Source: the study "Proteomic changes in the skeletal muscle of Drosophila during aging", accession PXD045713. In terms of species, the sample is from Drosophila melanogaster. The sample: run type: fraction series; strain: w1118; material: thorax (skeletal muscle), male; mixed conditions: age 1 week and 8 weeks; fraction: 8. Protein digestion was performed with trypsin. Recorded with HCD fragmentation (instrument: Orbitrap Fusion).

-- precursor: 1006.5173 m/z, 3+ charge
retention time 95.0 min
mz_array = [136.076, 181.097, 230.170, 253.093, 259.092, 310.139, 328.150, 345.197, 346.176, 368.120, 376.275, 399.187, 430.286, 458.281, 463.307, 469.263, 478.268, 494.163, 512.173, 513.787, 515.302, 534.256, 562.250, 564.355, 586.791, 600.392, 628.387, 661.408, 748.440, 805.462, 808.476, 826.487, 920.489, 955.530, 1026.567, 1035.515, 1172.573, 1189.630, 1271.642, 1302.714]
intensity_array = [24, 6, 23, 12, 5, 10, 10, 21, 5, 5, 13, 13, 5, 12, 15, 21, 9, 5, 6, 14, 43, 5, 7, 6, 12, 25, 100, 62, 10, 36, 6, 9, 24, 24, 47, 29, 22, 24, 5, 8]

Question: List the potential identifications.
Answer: (tmt)-DLGLPTEAYISVEEVHDDGSPTSK(tmt)
Confidence: very high

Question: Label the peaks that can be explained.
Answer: 376.275 [y1], 463.307 [y2], 564.355 [y3], 661.408 [y4], 748.440 [y5], 805.462 [y6], 920.489 [y7], 1035.515 [y8], 1172.573 [y9], 586.791 [y9^2], 1271.642 [y10], 345.197 [b1], 458.281 [b2], 515.302 [b3], 628.387 [b4], 826.487 [b6], 955.530 [b7], 1026.567 [b8], 1189.630 [b9], 1302.714 [b10], 808.476 [b6-H2O], 430.286 [a2], 600.392 [a4], 253.093 [internal HD], 259.092 [internal EE], 310.139 [internal PTE-H2O], 328.150 [internal PTE], 368.120 [internal HDD], 399.187 [internal PTEA], 562.250 [internal PTEAY], 136.076 [imm(Y)], 230.170 [intact tag]

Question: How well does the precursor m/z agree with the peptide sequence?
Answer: Calculated m/z: 1006.5167; error: +0.6 ppm.

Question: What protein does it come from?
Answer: 26S proteasome non-ATPase regulatory subunit 7 (Rpn8, P26270), residues 133 to 156.